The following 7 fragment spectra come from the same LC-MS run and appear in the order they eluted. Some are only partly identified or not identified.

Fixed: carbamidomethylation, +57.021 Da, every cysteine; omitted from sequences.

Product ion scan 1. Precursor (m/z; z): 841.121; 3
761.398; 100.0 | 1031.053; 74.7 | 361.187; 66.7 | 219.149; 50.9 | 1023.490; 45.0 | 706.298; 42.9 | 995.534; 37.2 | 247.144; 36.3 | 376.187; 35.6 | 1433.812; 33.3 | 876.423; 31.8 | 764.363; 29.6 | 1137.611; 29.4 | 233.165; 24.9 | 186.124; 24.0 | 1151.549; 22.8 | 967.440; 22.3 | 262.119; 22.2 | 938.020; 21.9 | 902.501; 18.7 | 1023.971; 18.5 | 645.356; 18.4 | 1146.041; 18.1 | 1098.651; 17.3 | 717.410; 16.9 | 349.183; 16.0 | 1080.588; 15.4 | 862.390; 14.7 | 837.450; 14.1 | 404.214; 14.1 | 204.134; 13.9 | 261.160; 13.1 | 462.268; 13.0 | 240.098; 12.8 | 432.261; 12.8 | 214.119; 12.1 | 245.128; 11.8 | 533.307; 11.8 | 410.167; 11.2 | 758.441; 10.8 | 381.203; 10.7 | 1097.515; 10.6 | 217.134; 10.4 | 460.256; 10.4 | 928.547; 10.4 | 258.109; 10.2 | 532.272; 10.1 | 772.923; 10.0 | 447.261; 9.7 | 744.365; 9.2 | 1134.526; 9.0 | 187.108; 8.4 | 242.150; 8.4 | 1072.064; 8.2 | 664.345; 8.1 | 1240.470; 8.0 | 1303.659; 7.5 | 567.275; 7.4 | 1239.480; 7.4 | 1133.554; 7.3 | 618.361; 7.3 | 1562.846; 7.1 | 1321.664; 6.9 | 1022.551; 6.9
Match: VFNVADALQEPTHGIAVILQAEGK picked at isotope +1
Match confidence: 0.99
Matched intensity: 52%
Taxon: Cupriavidus necator
Neutral mass: 2520.341 Da (M+1 peak)
Explained peaks: y2 at 204.134, y4 at 404.214, y5 at 532.272, y6 at 645.356, y7 at 758.441, y9 at 928.547, y11 at 1098.651, y12++ at 618.361, y14 at 1433.812, y14++ at 717.410, y15 at 1562.846, y17++ at 902.501, y18++ at 938.020, y19++ at 995.534, y20++ at 1031.053, y21++ at 1080.588, y22++ at 1137.611, b2 at 247.144, b3 at 361.187, b4 at 460.256, y2-H2O at 186.124, y2-NH3 at 187.108, y15-H2O++ at 772.923, y16-NH3++ at 837.450, y21-NH3++ at 1072.064, a2 at 219.149, a4 at 432.261, internal-NV at 214.119, internal-QE-H2O at 240.098, internal-LQ at 242.150, internal-QE at 258.109, internal-FN at 262.119

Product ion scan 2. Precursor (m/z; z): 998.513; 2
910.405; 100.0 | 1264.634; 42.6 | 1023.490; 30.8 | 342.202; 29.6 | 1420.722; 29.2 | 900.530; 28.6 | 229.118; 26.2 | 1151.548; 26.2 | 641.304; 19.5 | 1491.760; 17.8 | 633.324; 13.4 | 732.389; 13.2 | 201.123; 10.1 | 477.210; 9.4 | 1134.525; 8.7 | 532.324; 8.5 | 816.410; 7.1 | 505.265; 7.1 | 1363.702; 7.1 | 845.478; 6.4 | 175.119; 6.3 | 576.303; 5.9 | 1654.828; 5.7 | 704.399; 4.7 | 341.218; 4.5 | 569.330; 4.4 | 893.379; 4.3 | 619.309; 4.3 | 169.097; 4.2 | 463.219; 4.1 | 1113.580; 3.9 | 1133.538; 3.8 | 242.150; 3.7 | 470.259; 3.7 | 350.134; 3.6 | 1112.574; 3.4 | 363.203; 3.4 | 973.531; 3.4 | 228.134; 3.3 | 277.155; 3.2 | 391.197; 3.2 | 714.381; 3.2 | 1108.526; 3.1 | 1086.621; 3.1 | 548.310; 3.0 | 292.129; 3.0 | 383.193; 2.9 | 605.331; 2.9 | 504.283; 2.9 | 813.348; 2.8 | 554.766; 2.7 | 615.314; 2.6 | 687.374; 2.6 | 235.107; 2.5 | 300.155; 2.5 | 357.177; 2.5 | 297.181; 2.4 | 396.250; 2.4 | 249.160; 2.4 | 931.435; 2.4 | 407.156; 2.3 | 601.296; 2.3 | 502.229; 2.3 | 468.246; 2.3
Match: DLLYAGVLQLPGDFW[+31.9898]TR
Match confidence: 0.85
Matched intensity: 81%
Taxon: Cupriavidus necator
Neutral mass: 1995.011 Da
Explained peaks: y1 at 175.119, y4 at 641.304, y6 at 813.348, y7 at 910.405, y8 at 1023.490, y9 at 1151.548, y10 at 1264.634, y11 at 1363.702, y12 at 1420.722, y13 at 1491.760, y14 at 1654.828, b2 at 229.118, b3 at 342.202, b4 at 505.265, b5 at 576.303, b6 at 633.324, b7 at 732.389, b8 at 845.478, b9 at 973.531, b10 at 1086.621, y3-NH3 at 477.210, y7-NH3 at 893.379, y9-H2O at 1133.538, y9-NH3 at 1134.525, b6-H2O at 615.314, b7-H2O at 714.381, a2 at 201.123, a5 at 548.310, a6 at 605.331, a7 at 704.399, internal-AGV at 228.134, internal-YA at 235.107, internal-LQ at 242.150, internal-LY-CO at 249.160, internal-LY at 277.155, internal-YAG at 292.129, internal-VLQ at 341.218, internal-LPGD at 383.193, internal-YAGV at 391.197

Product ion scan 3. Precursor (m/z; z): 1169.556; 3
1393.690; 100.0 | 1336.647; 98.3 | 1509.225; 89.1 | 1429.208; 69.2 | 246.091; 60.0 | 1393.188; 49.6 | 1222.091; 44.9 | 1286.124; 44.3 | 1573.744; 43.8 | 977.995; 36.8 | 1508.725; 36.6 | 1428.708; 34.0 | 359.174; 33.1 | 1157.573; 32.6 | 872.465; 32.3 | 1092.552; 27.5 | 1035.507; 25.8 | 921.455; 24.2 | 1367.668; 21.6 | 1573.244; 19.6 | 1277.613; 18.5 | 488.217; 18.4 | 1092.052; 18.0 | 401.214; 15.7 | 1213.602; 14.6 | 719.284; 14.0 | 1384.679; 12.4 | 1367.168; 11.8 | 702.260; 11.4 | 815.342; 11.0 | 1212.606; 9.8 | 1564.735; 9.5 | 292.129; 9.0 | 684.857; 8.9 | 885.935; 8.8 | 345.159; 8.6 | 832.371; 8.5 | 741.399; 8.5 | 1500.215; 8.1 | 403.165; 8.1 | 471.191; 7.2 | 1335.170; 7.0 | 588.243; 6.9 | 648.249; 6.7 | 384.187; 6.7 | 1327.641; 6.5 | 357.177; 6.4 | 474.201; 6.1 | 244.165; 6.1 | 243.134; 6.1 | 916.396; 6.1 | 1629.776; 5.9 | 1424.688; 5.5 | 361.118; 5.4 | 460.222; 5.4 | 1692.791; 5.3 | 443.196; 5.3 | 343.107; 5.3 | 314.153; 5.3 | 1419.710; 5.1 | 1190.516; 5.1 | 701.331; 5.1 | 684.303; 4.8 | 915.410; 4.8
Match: MNLECALTQEMLDIACEIRPQDVCLVPER picked at isotope +3
Match confidence: 0.50
Competing matches: MNLECAITQEMLDIACEIRPQDVCLVPER picked at isotope +3 (confidence 0.50)
The I/L forms fit the peaks equally well.
Neutral mass: 3505.646 Da (M+3 peak)
Explained peaks under the best match: y3 at 401.214, y7 at 872.465, y10 at 1212.606, y11++ at 684.857, y12++ at 741.399, y14++ at 885.935, y15++ at 921.455, y16++ at 977.995, y17++ at 1035.507, y18++ at 1092.052, y19++ at 1157.573, y20++ at 1222.091, y21++ at 1286.124, y22++ at 1336.647, y23++ at 1393.188, y24++ at 1428.708, y25++ at 1508.725, y26++ at 1573.244, y27++ at 1629.776, b2 at 246.091, b3 at 359.174, b4 at 488.217, b5 at 648.249, b6 at 719.284, b7 at 832.371, b10 at 1190.516, y3-NH3 at 384.187, y21-NH3++ at 1277.613, y22-H2O++ at 1327.641, y23-NH3++ at 1384.679, y24-H2O++ at 1419.710, y25-NH3++ at 1500.215, y26-NH3++ at 1564.735, b4-NH3 at 471.191, b6-NH3 at 702.260, b7-NH3 at 815.342, b8-H2O at 915.410, b8-NH3 at 916.396, a4 at 460.222, internal-LE at 243.134, internal-ECA-H2O at 343.107, internal-CAL at 345.159, internal-NLE at 357.177, internal-ECA at 361.118, internal-LEC at 403.165, internal-LECA at 474.201, y18++ isotope at 1092.552, y10 isotope at 1213.602, y23++ isotope at 1393.690, y24++ isotope at 1429.208, y25++ isotope at 1509.225, y26++ isotope at 1573.744

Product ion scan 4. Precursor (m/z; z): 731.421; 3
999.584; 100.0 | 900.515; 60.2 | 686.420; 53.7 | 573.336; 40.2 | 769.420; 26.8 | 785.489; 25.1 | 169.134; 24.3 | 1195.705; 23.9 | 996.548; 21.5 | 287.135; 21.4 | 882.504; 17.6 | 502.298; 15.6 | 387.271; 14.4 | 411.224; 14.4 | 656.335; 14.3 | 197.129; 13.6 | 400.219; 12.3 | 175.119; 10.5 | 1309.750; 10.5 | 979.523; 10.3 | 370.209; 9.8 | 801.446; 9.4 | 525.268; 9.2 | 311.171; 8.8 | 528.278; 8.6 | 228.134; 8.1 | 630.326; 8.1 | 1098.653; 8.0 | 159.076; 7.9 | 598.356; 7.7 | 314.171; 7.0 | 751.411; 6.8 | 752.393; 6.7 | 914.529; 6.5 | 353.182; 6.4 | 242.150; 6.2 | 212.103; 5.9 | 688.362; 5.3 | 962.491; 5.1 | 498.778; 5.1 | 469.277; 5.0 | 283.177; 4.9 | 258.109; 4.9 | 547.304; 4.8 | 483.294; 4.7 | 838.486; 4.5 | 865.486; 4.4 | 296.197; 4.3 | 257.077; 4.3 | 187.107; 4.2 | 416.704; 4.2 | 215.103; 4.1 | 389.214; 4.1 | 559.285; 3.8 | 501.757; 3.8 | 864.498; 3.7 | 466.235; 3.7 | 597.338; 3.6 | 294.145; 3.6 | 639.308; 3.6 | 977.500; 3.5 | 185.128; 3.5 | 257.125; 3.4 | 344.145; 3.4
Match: SAQLQQLINPVVDVLADVIR picked at isotope +1
Match confidence: 0.99
Matched intensity: 85%
Taxon: Cupriavidus necator
Neutral mass: 2191.241 Da (M+1 peak)
Explained peaks: y1 at 175.119, y3 at 387.271, y4 at 502.298, y5 at 573.336, y6 at 686.420, y7 at 785.489, y8 at 900.515, y9 at 999.584, y10 at 1098.653, y11 at 1195.705, y11++ at 598.356, y12 at 1309.750, b2 at 159.076, b3 at 287.135, b4 at 400.219, b5 at 528.278, b6 at 656.335, b7 at 769.420, b8 at 882.504, b9 at 996.548, b6-NH3 at 639.308, b7-H2O at 751.411, b7-NH3 at 752.393, b8-H2O at 864.498, b8-NH3 at 865.486, b9-NH3 at 979.523, internal-PV-CO at 169.134, internal-LA at 185.128, internal-VD-CO at 187.107, internal-PV at 197.129, internal-NP at 212.103, internal-VD at 215.103, internal-IN at 228.134, internal-QL at 242.150, internal-QQ at 257.125, internal-PVV at 296.197, internal-NPV at 311.171, internal-VVD at 314.171, internal-QLQ at 370.209, internal-PVVD at 411.224, internal-QLIN at 469.277, internal-LQQL at 483.294

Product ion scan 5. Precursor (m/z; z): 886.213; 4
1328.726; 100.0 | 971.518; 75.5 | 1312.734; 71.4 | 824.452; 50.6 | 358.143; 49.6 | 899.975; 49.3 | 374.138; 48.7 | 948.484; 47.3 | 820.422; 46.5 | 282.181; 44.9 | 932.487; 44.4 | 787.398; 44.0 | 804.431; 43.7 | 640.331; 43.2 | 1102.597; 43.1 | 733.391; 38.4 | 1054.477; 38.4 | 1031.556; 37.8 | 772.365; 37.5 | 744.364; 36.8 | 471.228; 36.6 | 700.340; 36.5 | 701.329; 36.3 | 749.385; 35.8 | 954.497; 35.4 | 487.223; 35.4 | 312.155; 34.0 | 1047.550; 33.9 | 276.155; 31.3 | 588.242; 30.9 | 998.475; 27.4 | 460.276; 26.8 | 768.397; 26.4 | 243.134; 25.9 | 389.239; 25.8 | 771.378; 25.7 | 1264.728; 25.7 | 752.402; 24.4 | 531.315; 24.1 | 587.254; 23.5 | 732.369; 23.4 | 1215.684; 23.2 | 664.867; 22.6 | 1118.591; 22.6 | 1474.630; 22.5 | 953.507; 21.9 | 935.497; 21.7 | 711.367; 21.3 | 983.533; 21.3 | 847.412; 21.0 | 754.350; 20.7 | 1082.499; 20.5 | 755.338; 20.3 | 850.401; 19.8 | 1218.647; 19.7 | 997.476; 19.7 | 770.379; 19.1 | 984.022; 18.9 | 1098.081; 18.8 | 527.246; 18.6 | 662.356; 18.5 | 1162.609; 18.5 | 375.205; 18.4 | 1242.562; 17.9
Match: LAPVDTNLFPGGFNNLAPEM[+15.9949]LPLAVQAAMAAIEK picked at isotope +2
Match confidence: 0.90
Matched intensity: 49%
Taxon: Cupriavidus necator
Neutral mass: 3540.823 Da (M+2 peak)
Explained peaks: y2 at 276.155, y3 at 389.239, y4 at 460.276, y5 at 531.315, y6 at 662.356, y7 at 733.391, y8 at 804.431, y9 at 932.487, y10 at 1031.556, y11 at 1102.597, y12 at 1215.684, y13 at 1312.734, y17++ at 899.975, y18++ at 935.497, b3 at 282.181, b7 at 711.367, b8 at 824.452, b9 at 971.518, y8-NH3 at 787.398, b9-H2O at 953.507, b9-NH3 at 954.497, internal-PVD at 312.155, internal-PEM[+15.9949] at 374.138, internal-NLF at 375.205, internal-PEM[+15.9949]L at 487.223, internal-PVDTN at 527.246, internal-PGGFNN at 587.254, internal-PVDTNL at 640.331

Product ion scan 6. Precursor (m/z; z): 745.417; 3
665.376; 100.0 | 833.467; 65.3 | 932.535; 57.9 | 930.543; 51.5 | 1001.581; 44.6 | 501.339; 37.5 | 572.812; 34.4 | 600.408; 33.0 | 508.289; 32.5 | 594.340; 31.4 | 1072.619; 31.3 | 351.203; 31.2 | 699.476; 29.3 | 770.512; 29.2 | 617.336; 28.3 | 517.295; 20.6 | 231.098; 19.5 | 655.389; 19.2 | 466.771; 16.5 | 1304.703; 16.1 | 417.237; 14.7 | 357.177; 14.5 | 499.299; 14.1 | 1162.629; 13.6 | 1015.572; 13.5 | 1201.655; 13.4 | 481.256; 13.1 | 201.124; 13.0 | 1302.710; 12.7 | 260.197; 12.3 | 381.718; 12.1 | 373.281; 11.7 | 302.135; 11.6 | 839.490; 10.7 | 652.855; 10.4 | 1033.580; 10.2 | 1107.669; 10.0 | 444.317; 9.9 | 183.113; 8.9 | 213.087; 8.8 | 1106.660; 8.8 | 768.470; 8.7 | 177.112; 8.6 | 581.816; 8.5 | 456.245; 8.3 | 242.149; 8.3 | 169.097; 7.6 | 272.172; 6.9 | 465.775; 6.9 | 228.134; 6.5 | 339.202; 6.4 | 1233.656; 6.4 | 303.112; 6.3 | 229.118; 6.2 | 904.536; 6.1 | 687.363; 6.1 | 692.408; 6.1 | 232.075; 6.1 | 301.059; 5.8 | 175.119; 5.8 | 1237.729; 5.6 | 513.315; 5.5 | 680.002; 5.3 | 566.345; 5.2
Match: no confident match
Neutral mass: 2233.229 Da

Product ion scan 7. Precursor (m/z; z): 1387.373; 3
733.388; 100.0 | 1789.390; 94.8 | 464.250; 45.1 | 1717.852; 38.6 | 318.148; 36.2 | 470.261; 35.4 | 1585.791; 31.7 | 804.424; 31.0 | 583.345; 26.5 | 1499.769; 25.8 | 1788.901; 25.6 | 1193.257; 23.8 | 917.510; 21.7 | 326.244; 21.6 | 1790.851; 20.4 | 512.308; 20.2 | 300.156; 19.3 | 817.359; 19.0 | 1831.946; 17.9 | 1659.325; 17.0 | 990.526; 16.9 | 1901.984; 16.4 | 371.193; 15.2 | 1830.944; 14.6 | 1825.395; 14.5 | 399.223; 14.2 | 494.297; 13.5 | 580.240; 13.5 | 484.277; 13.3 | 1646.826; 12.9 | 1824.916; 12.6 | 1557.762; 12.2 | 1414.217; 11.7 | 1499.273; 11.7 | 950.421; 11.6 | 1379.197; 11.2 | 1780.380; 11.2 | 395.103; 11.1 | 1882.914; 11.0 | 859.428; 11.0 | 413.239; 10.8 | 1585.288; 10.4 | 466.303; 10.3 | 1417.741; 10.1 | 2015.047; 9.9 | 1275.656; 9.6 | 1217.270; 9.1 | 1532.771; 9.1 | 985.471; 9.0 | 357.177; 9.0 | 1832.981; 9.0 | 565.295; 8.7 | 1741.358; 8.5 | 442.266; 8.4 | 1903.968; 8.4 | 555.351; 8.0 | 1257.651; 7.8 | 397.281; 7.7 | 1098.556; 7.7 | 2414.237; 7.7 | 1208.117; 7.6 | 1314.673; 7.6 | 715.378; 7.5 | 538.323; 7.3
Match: VLLADAPYFGDGLAEN[+0.9840]VAEQALAIANDYSHILAPATPYGK
Match confidence: 0.30
Competing matches: VLLADAPYFGDGLAENVAEQALAIANDYSHILAPATPYGK picked at isotope +1 (confidence 0.25); VLLADAPYFGDGLAENVAEQ[+0.9840]ALAIANDYSHILAPATPYGK (confidence 0.15)
Neutral mass: 4159.097 Da
Explained peaks under the best match: y4 at 464.250, y5 at 565.295, y7 at 733.388, y8 at 804.424, y9 at 917.510, y13 at 1417.741, y15 at 1646.826, y16 at 1717.852, y16++ at 859.428, y17 at 1830.944, y18 at 1901.984, y19 at 2015.047, y23 at 2414.237, y25++ at 1314.673, y26++ at 1379.197, y29++ at 1499.769, y31++ at 1585.791, y32++ at 1659.325, y34++ at 1789.390, y35++ at 1824.916, b3 at 326.244, b4 at 397.281, b5 at 512.308, b6 at 583.345, b9 at 990.526, b15 at 1532.771, y7-H2O at 715.378, y34-H2O++ at 1780.380, b5-H2O at 494.297, a6 at 555.351, internal-LAD at 300.156, internal-DGLA at 357.177, internal-LADA at 371.193, internal-LLAD at 413.239, internal-PYFGD at 580.240, y17 isotope at 1831.946

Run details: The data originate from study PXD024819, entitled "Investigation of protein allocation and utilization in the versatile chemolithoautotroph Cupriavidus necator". Source organism: Cupriavidus necator H16. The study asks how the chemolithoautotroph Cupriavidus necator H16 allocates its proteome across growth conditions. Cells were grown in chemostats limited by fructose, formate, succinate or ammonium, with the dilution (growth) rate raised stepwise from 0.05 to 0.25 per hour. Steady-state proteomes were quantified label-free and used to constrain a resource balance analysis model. Recorded for this sample: strain: H16 (DSM 428); genome: GCA_000009285.2; material: whole cells; setting: chemostat steady state; medium: minimal medium, ammonium limitation (fructose carbon source); dilution rate: 0.25 per hour. Proteins were cut into peptides with trypsin. Measured on Q Exactive HF (HCD).